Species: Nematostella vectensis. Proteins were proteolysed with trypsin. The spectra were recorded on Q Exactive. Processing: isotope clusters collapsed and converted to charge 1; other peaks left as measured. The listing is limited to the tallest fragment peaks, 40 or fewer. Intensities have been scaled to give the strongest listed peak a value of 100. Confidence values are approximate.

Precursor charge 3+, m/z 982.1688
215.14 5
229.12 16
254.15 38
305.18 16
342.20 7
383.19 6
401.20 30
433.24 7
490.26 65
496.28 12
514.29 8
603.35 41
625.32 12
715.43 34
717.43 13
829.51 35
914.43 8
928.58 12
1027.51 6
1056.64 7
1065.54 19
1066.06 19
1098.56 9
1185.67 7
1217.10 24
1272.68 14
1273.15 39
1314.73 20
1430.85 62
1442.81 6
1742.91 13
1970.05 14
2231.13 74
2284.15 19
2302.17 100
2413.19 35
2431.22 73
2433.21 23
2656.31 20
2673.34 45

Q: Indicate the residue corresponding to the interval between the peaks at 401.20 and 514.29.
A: Subtraction gives 113.09, which matches the residue mass of leucine or isoleucine (L/I) (113.08).

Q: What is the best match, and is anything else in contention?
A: ATVELEATC[Carbamidomethyl]NLNDAKEEQVLLLGQTGK
Certainty: 99%
Lower-ranked matches: none

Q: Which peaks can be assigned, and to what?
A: 229.12 [VE internal], 254.15 [b3-H2O], 305.18 [y3], 342.20 [VEL internal], 383.19 [b4-H2O], 401.20 [b4], 433.24 [y4], 490.26 [y5], 496.28 [b5-H2O], 514.29 [b5], 603.35 [y6], 625.32 [b6-H2O], 829.51 [y8], 928.58 [y9], 1056.64 [y10], 1065.54 [y19++], 1185.67 [y11], 1314.73 [y12], 1442.81 [y13], 1742.91 [y16], 1970.05 [y18], 2231.13 [y20], 2284.15 [y21-H2O], 2302.17 [y21], 2413.19 [y22-H2O], 2431.22 [y22], 2656.31 [y24-NH3], 2673.34 [y24]

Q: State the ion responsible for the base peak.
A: At m/z 2302.17 the ion is y21, which denotes the last 21 residues (ATCNLNDAKEEQVLLLGQTGK), charge 1+.

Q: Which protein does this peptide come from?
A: Uncharacterized protein (NEMVEDRAFT_v1g236748, A7RYG0), residues 100 to 126.

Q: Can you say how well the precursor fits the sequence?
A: A theoretical m/z of 982.1692 puts the error at -0.5 ppm.